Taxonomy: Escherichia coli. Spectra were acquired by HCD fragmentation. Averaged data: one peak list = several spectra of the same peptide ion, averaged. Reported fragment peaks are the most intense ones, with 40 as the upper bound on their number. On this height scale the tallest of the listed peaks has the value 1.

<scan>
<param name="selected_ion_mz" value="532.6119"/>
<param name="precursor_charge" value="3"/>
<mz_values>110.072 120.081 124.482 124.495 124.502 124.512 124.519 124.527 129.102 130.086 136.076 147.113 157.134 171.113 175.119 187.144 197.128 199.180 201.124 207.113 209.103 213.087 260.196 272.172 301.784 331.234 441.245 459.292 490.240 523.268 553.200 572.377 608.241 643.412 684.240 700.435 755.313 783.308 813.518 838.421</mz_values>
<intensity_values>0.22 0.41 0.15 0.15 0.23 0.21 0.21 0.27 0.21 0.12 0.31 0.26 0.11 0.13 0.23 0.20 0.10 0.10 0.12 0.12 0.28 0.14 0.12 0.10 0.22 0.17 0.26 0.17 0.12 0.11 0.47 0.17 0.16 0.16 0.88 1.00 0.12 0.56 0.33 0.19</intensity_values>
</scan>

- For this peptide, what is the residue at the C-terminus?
  That is lysine (K).

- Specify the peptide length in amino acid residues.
  Peptide length = 15 residues.

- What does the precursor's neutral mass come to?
  Applying (m/z − 1.00728) × 3 yields 1594.814 Da.

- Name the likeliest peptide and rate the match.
  1. AHNDDMVIGAIQAIK - almost certain, 99%

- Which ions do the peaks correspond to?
  m/z 147.113: y1
m/z 260.196: y2
m/z 331.234: y3
m/z 459.292: y4
m/z 572.377: y5
m/z 643.412: y6
m/z 700.435: y7
m/z 813.518: y8
m/z 209.103: b2
m/z 553.200: b5
m/z 684.240: b6
m/z 783.308: b7
m/z 129.102: y1-H2O
m/z 130.086: y1-NH3
m/z 755.313: a7
m/z 171.113: internal-IG
m/z 110.072: Imm-H

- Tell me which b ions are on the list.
  b2, b5, b6 and b7.

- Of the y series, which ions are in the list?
  y1, y2, y3, y4, y5, y6, y7 and y8.